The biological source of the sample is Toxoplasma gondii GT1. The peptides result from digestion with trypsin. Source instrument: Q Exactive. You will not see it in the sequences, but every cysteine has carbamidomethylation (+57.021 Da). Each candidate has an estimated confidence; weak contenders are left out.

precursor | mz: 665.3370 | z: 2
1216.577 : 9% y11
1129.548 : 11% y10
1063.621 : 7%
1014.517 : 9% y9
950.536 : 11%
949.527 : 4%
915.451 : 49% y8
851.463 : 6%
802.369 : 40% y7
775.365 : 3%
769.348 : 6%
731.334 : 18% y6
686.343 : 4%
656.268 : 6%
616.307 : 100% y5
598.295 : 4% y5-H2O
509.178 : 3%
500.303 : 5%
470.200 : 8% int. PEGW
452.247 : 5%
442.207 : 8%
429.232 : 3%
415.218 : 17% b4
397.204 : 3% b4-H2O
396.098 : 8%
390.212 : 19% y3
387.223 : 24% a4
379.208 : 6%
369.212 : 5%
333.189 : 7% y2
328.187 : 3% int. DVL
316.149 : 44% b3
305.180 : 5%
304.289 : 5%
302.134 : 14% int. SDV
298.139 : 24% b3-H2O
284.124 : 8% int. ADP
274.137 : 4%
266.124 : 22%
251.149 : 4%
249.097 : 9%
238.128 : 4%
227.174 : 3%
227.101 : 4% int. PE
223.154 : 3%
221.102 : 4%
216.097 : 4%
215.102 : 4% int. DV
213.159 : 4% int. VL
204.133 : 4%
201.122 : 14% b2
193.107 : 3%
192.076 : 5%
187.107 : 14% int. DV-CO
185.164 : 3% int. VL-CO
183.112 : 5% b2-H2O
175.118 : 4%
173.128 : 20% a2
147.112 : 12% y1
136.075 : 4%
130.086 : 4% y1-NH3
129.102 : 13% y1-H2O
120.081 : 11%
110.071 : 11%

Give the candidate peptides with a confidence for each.
1. LSDVLADPEGWK (99%)

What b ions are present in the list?
b2, b3 and b4.

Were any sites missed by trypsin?
Zero missed sites.

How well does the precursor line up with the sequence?
With a calculated m/z of 665.3379, the error comes to -1.3 ppm.